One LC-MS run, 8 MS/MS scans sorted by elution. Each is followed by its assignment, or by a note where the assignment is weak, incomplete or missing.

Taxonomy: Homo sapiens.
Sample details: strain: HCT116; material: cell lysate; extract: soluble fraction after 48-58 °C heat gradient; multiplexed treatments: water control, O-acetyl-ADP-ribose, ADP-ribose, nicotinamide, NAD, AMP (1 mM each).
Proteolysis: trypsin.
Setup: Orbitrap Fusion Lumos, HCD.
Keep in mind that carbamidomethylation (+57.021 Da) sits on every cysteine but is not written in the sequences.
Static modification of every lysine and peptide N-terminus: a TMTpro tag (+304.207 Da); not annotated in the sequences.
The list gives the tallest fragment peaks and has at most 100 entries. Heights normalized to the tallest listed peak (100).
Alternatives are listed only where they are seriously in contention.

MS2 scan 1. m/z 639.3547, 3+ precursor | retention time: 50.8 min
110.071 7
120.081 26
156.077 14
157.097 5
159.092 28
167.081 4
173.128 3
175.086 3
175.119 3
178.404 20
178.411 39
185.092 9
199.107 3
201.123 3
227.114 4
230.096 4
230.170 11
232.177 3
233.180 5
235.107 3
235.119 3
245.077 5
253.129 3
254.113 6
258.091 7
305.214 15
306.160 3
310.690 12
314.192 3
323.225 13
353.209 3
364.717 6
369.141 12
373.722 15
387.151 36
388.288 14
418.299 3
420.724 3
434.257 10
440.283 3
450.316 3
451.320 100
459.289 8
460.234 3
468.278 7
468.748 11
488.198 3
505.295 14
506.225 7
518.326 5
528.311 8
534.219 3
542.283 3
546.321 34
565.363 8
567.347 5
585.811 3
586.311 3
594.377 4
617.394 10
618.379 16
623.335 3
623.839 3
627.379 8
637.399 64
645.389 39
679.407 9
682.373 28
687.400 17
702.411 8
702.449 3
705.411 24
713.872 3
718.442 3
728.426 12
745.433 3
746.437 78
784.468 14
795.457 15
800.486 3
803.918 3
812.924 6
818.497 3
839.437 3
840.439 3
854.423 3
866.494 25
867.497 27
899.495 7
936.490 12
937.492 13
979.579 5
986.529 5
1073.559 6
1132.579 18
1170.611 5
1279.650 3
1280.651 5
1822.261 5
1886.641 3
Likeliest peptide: PGSVTPSSDFWK
Reliability: very high
Precursor error: +4.5 ppm
Backbone bonds with an ion: 10 of 11
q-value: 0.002
Stretches of unproven order: P1-G2
Fragment annotation: imm. F at 120.08; int. PS-CO at 157.10; imm. W at 159.09; int. PS-H2O at 167.08; int. VT-CO at 173.13; int. PS at 185.09; int. TP at 199.11; int. VT at 201.12; cleaved tag at 305.21; y2-NH3 2+ at 310.69; int. PSSD at 387.15; y1 at 451.32; b2 at 459.29; a3 at 518.33; b3-H2O at 528.31; int. PSSDF at 534.22; b3 at 546.32; y7 2+ at 585.81; y7 2+ M+1 at 586.31; a4 at 617.39; b4-H2O at 627.38; y2 at 637.40; b4 at 645.39; a5 at 718.44; b5-H2O at 728.43; b5 at 746.44; y3 at 784.47; y4 at 899.50; y5 at 986.53; y6 at 1073.56; b9 at 1132.58; y7 at 1170.61; b10 at 1279.65; b10 M+1 at 1280.65

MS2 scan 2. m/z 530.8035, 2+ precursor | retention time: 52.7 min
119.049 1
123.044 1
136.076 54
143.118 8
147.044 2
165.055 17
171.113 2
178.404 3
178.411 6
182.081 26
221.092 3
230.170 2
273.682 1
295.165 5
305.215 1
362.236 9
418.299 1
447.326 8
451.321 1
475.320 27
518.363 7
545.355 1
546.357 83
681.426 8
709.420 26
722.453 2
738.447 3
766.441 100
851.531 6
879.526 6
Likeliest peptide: GLAYGLY
Reliability: very high
Precursor error: -0.1 ppm
Backbone bonds with an ion: 6 of 6
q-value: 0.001
Cleavage: one end was not made by the enzyme
Stretches of unproven order: none
Fragment annotation: imm. Y at 136.08; int. GL-CO at 143.12; int. GL at 171.11; y1 at 182.08; int. YG at 221.09; y2 at 295.17; cleaved tag at 305.22; b1 at 362.24; a2 at 447.33; b2 at 475.32; a3 at 518.36; b3 at 546.36; a4 at 681.43; b4 at 709.42; a5 at 738.45; b5 at 766.44; a6 at 851.53; b6 at 879.53

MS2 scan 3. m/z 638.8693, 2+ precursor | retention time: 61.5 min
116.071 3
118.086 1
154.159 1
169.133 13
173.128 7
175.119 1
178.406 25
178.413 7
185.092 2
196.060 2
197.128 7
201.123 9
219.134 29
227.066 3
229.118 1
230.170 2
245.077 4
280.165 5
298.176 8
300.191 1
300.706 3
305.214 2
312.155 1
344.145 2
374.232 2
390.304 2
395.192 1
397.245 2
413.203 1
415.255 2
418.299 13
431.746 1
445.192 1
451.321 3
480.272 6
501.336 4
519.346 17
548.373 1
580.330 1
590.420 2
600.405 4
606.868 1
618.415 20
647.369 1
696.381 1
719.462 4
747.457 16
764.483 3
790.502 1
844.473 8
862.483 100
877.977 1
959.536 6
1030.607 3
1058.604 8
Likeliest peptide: LTVEDPVTV
Reliability: very high
Precursor error: -0.5 ppm
Backbone bonds with an ion: 8 of 8
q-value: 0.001
Cleavage: one end was not made by the enzyme
Stretches of unproven order: none
Fragment annotation: y1 at 118.09; int. PV-CO at 169.13; int. PV at 197.13; y2-H2O at 201.12; y2 at 219.13; int. ED-H2O at 227.07; int. VE at 229.12; int. ED at 245.08; int. PVT-H2O at 280.17; int. PVT at 298.18; y3-H2O at 300.19; cleaved tag at 305.21; int. DPV at 312.16; int. VED at 344.15; a1 at 390.30; y4-H2O at 397.25; int. DPVT at 413.20; y4 at 415.26; b1 at 418.30; int. TVED at 445.19; b2-H2O at 501.34; b2 at 519.35; a3 at 590.42; b3-H2O at 600.41; b3 at 618.42; a4 at 719.46; b4 at 747.46; b5-H2O at 844.47; b5 at 862.48; b6 at 959.54; a7 at 1030.61; b7 at 1058.60

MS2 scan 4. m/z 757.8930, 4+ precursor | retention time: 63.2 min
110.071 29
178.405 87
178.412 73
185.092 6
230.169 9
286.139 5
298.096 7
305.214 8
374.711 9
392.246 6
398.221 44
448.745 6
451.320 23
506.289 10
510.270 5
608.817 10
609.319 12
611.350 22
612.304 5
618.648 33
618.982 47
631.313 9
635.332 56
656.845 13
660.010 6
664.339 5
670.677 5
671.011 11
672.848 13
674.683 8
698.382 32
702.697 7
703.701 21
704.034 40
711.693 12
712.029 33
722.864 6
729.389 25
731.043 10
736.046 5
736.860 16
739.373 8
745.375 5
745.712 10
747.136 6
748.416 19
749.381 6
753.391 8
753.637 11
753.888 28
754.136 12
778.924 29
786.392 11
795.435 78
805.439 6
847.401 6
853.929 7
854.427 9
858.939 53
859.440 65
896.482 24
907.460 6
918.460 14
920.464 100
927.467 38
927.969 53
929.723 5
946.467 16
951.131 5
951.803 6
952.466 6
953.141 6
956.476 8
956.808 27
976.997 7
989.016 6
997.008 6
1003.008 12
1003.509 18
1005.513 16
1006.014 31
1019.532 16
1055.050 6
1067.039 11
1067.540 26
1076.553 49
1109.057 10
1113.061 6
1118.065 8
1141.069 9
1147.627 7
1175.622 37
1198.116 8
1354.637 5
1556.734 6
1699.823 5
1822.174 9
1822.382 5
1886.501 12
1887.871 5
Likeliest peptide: not identified

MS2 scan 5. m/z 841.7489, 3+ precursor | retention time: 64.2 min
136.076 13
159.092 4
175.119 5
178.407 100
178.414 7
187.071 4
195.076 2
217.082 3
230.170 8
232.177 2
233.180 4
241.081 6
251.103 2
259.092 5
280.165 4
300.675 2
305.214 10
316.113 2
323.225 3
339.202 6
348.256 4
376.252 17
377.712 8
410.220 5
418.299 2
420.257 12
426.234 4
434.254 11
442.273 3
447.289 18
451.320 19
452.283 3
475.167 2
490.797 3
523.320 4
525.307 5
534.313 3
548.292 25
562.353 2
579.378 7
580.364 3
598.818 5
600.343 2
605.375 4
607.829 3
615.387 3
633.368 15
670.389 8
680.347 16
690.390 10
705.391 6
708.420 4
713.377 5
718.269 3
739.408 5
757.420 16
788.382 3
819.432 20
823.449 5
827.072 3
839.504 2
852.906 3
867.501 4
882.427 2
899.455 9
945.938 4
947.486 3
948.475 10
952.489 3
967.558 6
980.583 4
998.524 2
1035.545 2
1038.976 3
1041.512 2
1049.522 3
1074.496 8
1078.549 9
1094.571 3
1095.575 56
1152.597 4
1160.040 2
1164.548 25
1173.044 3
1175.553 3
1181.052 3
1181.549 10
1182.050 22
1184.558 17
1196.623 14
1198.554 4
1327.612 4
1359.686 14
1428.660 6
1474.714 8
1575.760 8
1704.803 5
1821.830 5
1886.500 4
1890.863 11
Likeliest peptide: FAFSPLSEEEEEDEQK with an M+1 precursor
Reliability: high
Backbone bonds with an ion: 10 of 15
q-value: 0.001
Stretches of unproven order: P5-L6, S7-E11
Fragment annotation: cleaved tag at 305.21; y1 at 451.32; b1 at 452.28; b2 at 523.32; y2-NH3 at 562.35; y2 at 579.38; b3 at 670.39; y3 at 708.42; b4-H2O at 739.41; b4 at 757.42; y4 at 823.45; y5 at 952.49; b6 at 967.56

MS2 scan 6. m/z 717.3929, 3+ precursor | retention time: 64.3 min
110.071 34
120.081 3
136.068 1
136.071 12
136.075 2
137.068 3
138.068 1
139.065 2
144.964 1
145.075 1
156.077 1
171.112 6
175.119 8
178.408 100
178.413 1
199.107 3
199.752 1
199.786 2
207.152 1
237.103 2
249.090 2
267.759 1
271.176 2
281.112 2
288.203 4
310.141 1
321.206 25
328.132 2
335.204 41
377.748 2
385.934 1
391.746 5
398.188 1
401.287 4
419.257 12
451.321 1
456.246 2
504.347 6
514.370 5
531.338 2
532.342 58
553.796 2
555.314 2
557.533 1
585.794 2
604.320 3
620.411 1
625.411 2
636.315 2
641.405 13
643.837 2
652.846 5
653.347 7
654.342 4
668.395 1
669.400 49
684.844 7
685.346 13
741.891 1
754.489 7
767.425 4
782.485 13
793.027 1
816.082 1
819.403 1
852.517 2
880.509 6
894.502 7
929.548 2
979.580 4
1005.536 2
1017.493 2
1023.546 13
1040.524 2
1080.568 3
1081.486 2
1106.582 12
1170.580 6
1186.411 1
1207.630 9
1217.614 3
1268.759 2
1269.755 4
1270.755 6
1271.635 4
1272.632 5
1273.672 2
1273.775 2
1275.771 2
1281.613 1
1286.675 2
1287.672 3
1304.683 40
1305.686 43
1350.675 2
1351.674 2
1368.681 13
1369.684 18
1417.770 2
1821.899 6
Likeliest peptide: NLHIPTM[Oxidation]EN[Ammonia-loss]GPELILR
Reliability: moderate
Fragment annotation: imm. H at 110.07; int. PT-CO at 171.11; y1 at 175.12; int. PT at 199.11; int. TM[Oxidation] at 249.09; y2-NH3 at 271.18; y2 at 288.20; b3 2+ at 335.20; b4 2+ at 391.75; y3 at 401.29; b1 at 419.26; a2 at 504.35; y4 at 514.37; b2 at 532.34; y10-CH4SO 2+ at 553.80; y10 2+ at 585.79; y11-CH4SO 2+ at 604.32; y11 2+ at 636.32; a3 at 641.41; y12-CH4SO 2+ at 652.85; y12-CH4SO 2+ M+1 at 653.35; b3 at 669.40; y12 2+ at 684.84; a4 at 754.49; b4 at 782.49; y8 at 894.50; y9-H2O at 1005.54; y9 at 1023.55; y10-CH4SO at 1106.58; y10 at 1170.58; y11-CH4SO at 1207.63; y11 at 1271.64; y11 M+1 at 1272.63; y12-CH4SO at 1304.68; y12-CH4SO M+1 at 1305.69; y12-H2O at 1350.68; y12-H2O M+1 at 1351.67; y12 at 1368.68; y12 M+1 at 1369.68; y13-CH4SO at 1417.77

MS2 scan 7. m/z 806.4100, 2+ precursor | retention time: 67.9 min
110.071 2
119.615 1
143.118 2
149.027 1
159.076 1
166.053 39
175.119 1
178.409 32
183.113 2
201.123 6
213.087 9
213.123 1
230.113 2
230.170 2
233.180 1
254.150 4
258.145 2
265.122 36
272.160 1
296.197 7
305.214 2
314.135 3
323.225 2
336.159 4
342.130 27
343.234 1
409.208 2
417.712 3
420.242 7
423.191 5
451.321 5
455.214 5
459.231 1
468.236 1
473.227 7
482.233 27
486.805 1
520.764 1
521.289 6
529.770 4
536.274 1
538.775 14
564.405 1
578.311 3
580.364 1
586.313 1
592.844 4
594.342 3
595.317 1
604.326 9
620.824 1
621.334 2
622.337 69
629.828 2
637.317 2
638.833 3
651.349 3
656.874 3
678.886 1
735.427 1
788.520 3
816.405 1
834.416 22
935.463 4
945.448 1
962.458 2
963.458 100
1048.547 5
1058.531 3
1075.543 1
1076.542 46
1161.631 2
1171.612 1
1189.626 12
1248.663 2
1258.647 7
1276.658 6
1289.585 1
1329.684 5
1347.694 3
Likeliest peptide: DTTPDELLSAVM[Oxidation]
Reliability: very high
Precursor error: +1.3 ppm
Backbone bonds with an ion: 10 of 11
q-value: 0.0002
Cleavage: one end was not made by the enzyme
Stretches of unproven order: P4-D5
Fragment annotation: int. SA at 159.08; y1 at 166.05; y2-CH4SO at 201.12; int. PD at 213.09; int. SAV at 258.15; y2 at 265.12; y3-CH4SO at 272.16; cleaved tag at 305.21; int. TPD at 314.14; y3 at 336.16; int. PDE at 342.13; b1 at 420.24; y4 at 423.19; int. PDEL at 455.21; b2 at 521.29; y5 at 536.27; a3 at 594.34; b3-H2O at 604.33; b3 at 622.34; b5-H2O at 816.41; b5 at 834.42; a6 at 935.46; b6-H2O at 945.45; b6 at 963.46; a7 at 1048.55; b7-H2O at 1058.53; b7 at 1076.54; a8 at 1161.63; b8-H2O at 1171.61; b8 at 1189.63; a9 at 1248.66; b9-H2O at 1258.65; b9 at 1276.66; b10-H2O at 1329.68; b10 at 1347.69

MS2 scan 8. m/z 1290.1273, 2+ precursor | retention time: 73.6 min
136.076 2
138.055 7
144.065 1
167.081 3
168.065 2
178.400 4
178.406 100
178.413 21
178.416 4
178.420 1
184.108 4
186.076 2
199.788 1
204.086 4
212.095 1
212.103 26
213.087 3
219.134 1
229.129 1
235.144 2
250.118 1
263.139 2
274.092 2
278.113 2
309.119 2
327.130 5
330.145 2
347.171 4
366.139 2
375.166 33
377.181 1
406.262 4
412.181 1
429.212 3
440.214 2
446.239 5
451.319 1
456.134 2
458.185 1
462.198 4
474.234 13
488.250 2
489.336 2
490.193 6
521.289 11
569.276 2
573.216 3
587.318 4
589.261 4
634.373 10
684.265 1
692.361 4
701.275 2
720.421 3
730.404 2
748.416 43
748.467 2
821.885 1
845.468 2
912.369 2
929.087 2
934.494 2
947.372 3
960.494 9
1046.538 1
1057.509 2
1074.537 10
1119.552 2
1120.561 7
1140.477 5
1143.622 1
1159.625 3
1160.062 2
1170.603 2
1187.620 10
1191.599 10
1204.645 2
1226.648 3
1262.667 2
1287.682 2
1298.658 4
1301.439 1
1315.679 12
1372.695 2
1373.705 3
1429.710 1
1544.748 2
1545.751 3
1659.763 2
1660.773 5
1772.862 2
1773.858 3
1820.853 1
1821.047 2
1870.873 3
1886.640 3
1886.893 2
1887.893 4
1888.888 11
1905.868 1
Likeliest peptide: TDLNPDNLQGGDDLDPNYVLS
Reliability: very high
Precursor error: +1.6 ppm
Backbone bonds with an ion: 16 of 20
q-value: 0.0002
Cleavage: one end was not made by the enzyme
Stretches of unproven order: P16-V19, L20-S21
Fragment annotation: imm. Y at 136.08; y2 at 219.13; int. NPD at 327.13; int. PNY at 375.17; int. NYV at 377.18; b1 at 406.26; int. DLNP at 440.21; int. PNYV at 474.23; int. DPNY at 490.19; b2 at 521.29; int. PNYVL at 587.32; b3 at 634.37; y6 at 692.36; a4 at 720.42; b4-H2O at 730.40; b4 at 748.42; b5 at 845.47; b6 at 960.49; a7 at 1046.54; b7-NH3 at 1057.51; b7 at 1074.54; a8 at 1159.63; b8-NH3 at 1170.60; b8 at 1187.62; a9 at 1287.68; b9-NH3 at 1298.66; b9 at 1315.68; b10 at 1372.70; b10 M+1 at 1373.71; b11 at 1429.71; b12 at 1544.75; b12 M+1 at 1545.75; b13 at 1659.76; b14 at 1772.86; b14 M+1 at 1773.86; b15-NH3 at 1870.87; b15 at 1887.89